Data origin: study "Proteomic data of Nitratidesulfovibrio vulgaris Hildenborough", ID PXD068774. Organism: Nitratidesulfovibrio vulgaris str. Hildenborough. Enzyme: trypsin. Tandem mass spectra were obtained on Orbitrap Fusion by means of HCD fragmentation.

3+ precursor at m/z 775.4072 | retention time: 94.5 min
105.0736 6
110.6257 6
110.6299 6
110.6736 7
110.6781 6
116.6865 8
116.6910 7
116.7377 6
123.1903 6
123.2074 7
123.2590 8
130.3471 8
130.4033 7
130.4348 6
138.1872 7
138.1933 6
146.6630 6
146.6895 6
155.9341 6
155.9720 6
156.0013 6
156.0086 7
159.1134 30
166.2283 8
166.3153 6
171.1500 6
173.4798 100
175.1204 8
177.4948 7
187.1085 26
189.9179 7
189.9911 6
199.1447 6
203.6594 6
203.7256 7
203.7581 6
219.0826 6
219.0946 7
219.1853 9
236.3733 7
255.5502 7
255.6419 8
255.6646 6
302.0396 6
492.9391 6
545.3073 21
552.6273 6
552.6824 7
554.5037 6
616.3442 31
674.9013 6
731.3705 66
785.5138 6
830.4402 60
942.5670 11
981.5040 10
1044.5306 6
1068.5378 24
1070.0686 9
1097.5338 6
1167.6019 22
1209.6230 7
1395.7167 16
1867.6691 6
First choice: SVLADDRPDVVIDVVN[Deamidated]AGALER, highly likely, 90%
PTMs: deamidation on N16
Backbone bonds with an ion: 10 of 21
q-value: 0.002
Source protein: Ferrous iron transport protein B (feoB, Q728N2)
Position in protein: 76-97
Measured neutral mass: 2323.200 Da
Stretches of unproven order: S1-V2, L3-V10, G18-E21
Peak assignments:
105.0736 6 ?
110.6257 6 ?
110.6299 6 ?
110.6736 7 ?
110.6781 6 ?
116.6865 8 ?
116.6910 7 ?
116.7377 6 ?
123.1903 6 ?
123.2074 7 ?
123.2590 8 ?
130.3471 8 ?
130.4033 7 ?
130.4348 6 ?
138.1872 7 ?
138.1933 6 ?
146.6630 6 ?
146.6895 6 ?
155.9341 6 ?
155.9720 6 ?
156.0013 6 ?
156.0086 7 ?
159.1134 30 a(2)
166.2283 8 ?
166.3153 6 ?
171.1500 6 VV-CO internal
173.4798 100 ?
175.1204 8 y(1)
177.4948 7 ?
187.1085 26 b(2)
189.9179 7 ?
189.9911 6 ?
199.1447 6 VV internal
203.6594 6 ?
203.7256 7 ?
203.7581 6 ?
219.0826 6 ?
219.0946 7 ?
219.1853 9 ?
236.3733 7 ?
255.5502 7 ?
255.6419 8 ?
255.6646 6 ?
302.0396 6 ?
492.9391 6 ?
545.3073 21 y(5)
552.6273 6 ?
552.6824 7 ?
554.5037 6 ?
616.3442 31 y(6)
674.9013 6 ?
731.3705 66 y(7)
785.5138 6 ?
830.4402 60 y(8)
942.5670 11 ?
981.5040 10 ?
1044.5306 6 y(10)
1068.5378 24 b(10)
1070.0686 9 ?
1097.5338 6 ?
1167.6019 22 b(11)
1209.6230 7 ?
1395.7167 16 b(13)
1867.6691 6 ?